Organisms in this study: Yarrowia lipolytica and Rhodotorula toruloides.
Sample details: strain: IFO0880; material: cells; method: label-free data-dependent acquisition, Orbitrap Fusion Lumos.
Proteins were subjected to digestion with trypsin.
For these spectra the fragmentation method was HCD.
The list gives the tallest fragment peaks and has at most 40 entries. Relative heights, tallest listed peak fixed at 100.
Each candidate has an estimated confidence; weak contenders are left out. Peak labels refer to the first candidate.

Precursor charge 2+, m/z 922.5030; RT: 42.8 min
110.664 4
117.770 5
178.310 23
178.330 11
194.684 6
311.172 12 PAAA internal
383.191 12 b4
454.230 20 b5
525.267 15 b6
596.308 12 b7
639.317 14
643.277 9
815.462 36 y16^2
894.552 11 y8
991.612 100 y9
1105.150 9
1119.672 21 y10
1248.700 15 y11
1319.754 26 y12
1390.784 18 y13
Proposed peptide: [Acetyl]-ATPAAAAEQPPARPVQVK
Assignment confidence: 0.90
Mods: acetylation on the N-terminus
Mass error: -2.0 ppm
Explained intensity: 78%
Backbone bonds with an ion: 8 of 17
Stretches of unproven order: A1-T2, P3-A4, P11-K18